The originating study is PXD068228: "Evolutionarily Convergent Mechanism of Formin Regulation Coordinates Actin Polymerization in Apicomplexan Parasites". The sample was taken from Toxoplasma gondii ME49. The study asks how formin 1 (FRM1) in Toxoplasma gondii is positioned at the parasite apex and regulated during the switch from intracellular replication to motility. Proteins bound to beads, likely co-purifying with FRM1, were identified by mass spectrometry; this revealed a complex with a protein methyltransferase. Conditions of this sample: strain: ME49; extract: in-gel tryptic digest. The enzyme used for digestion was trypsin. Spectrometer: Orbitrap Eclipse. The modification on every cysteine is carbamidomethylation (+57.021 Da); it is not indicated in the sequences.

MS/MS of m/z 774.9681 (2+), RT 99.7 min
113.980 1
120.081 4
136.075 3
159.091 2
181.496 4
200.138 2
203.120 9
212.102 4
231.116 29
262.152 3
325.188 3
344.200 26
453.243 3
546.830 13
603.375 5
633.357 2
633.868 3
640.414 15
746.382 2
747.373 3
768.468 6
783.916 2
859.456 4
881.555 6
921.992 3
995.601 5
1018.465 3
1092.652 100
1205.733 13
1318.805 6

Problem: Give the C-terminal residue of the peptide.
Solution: The residue is arginine (R).

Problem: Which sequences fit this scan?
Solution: MVILPNLQPLVVGR
Assignment confidence: 99%

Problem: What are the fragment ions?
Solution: y6 640.414 | y7 768.468 | y8 881.555 | y9 995.601 | y10 1092.652 | y10^2+ 546.830 | y11 1205.733 | y11^2+ 603.375 | y12 1318.805 | b2 231.116 | b3 344.200 | a2 203.120 | internal PN 212.102 | internal LPN 325.188 | internal PNLQ 453.243

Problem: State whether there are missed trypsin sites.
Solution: It has none.